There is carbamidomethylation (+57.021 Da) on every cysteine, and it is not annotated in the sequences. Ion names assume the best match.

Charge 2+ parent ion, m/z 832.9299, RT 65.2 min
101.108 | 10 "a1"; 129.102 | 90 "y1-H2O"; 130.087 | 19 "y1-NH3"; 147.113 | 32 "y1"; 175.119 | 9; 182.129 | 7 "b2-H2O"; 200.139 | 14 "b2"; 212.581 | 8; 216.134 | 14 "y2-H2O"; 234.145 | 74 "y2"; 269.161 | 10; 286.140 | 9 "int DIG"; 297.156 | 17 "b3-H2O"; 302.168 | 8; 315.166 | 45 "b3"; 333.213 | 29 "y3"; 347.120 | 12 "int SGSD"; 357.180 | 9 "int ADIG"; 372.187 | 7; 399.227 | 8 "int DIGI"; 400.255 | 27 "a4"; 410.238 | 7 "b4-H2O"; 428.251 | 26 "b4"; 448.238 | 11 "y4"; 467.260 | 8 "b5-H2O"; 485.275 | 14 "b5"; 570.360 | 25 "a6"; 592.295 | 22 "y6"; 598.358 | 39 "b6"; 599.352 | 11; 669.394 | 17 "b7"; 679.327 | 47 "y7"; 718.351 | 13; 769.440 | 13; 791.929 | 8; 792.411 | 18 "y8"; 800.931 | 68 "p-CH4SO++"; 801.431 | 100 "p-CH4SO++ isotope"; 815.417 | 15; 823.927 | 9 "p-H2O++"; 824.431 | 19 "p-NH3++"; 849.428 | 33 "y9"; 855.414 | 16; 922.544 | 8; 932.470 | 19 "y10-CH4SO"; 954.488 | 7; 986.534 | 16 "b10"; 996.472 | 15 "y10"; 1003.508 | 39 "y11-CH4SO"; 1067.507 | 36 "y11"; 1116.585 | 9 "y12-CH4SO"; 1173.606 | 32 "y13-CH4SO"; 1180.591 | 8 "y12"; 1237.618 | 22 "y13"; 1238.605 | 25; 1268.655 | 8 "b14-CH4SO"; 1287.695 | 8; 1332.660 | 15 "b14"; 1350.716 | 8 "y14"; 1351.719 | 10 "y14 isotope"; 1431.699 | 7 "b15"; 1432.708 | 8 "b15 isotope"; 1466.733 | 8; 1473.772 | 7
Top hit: KADIGIAM(ox)GISGSDVSK, 99%
Molecular formula: C69H121N19O26S
Monoisotopic mass: 1663.8451 Da
Share of listed intensity explained: 86%
Protein match: Sodium/potassium-transporting ATPase subunit alpha-2 (Atp1a2, Q6PIE5)
Observed mass: 1663.845 Da

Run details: Sample from Mus musculus. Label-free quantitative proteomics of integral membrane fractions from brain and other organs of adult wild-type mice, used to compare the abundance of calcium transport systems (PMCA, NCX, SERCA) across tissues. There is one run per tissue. Recorded for this sample: genotype: wild type; material: forebrain; extract: integral membrane fraction (carbonate-extracted); time: adult. For digestion, trypsin was used.